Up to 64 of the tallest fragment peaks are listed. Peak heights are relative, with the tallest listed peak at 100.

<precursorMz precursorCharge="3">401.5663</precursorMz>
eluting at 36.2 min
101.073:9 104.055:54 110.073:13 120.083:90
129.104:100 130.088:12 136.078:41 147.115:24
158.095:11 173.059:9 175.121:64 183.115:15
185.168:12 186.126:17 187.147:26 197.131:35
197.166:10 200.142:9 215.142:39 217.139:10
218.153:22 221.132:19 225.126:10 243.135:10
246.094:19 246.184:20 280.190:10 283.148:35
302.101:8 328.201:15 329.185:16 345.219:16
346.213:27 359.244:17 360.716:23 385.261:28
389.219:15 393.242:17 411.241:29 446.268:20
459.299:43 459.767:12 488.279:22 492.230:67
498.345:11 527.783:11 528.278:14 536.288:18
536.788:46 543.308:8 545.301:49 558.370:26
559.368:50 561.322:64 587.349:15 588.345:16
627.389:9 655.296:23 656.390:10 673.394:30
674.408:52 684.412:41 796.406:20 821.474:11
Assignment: INGPHGEIPIR, near certain, 99%
Elemental formula: C53H87N17O15
Monoisotopic mass: 1201.6568 Da
Matched intensity: 22%
Bonds covered: 9 of 10
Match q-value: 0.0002
Taxon: Carnobacterium maltaromaticum
Ion assignments:
* 175.121 = y1
* 385.261 = y3
* 498.345 = y4
* 627.389 = y5
* 684.412 = y6
* 821.474 = y7
* 411.241 = y7²⁺
* 459.767 = y8²⁺
* 488.279 = y9²⁺
* 545.301 = y10²⁺
* 158.095 = y1-NH3
* 536.788 = y10-NH3²⁺
* 200.142 = a2
* 110.073 = imm. H

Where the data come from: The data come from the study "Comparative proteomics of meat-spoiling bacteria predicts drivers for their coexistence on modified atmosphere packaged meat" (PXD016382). Conditions of this sample: material: bacterial cells; medium: meat simulation medium; time: exponential growth phase. Proteins were proteolysed with trypsin. Acquired on Q Exactive HF-X with HCD.